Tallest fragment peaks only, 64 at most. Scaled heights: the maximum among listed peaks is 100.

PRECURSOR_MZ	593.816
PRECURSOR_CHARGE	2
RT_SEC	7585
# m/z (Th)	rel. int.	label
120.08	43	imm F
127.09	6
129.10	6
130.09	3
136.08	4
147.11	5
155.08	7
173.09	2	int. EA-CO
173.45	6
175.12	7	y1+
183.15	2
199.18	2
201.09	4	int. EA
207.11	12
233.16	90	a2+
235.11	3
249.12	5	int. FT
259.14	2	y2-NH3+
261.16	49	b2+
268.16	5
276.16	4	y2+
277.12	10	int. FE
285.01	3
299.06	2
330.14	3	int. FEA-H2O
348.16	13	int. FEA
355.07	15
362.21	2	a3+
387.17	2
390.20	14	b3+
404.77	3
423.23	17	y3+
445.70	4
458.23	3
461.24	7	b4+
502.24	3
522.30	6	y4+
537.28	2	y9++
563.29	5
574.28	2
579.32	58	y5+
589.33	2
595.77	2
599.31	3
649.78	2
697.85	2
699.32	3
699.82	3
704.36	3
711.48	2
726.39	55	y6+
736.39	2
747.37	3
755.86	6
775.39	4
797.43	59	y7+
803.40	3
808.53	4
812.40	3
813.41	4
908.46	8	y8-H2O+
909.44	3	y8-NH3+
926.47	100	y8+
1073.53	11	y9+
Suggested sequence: LFEAFGVFTR
Conf.: 99%
Share of listed intensity explained: 79%
Protein match: Glutamine synthetase III (WMQ36_03220, A0ABV1D2E9)
Order taken from the database: none

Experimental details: Conditions of this sample: material: cell lysate; treatment: vehicle (DMSO); time: 4 h. Protease: trypsin. Acquired on Orbitrap Fusion.